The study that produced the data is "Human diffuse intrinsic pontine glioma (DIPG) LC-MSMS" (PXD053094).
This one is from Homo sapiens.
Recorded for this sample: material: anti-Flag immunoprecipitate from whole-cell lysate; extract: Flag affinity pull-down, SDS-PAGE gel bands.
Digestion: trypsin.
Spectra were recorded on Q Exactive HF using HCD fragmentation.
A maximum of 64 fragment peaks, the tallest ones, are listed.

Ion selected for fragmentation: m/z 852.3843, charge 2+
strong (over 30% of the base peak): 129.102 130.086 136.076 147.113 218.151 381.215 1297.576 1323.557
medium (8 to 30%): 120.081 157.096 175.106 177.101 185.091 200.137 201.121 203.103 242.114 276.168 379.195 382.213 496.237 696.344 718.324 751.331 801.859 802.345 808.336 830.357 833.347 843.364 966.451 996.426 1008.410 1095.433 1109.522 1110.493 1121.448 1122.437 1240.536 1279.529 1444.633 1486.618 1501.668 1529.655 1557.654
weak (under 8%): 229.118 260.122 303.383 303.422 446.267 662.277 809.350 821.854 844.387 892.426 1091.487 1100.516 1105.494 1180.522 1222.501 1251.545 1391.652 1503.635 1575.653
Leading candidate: TTGFGMIYDSLDYAK plus a sodium ion in place of a proton (+21.982 Da), site not determined
Confidence: 0.90
From protein: Small ribosomal subunit protein eS24 (RPS24, P62847); Location: 69-83; Precursor neutral mass: 1702.754 Da
What each peak is: imm F at 120.081 | y1-H2O at 129.102 | y1-NH3 at 130.086 | imm Y at 136.076 | y1 at 147.113 | a2 at 175.106 | b2-H2O at 185.091 | y2-H2O at 200.137 | y2-NH3 at 201.121 | b2 at 203.103 | y2 at 218.151 | LD internal at 229.118 | b3-H2O at 242.114 | b3 at 260.122 | y3 at 381.215 | y4 at 496.237 | y6 at 696.344 | y13 2+ at 751.331 | y14 2+ at 801.859 | parent-H2O 2+ at 843.364 | y8 at 996.426 | b9 at 1008.410 | y9-H2O at 1091.487 | b10 at 1095.433 | y9 at 1109.522 | y10 at 1240.536 | y11 at 1297.576 | b12 at 1323.557 | y12 at 1444.633 | b13 at 1486.618 | y13 at 1501.668 | a14 at 1529.655 | b14 at 1557.654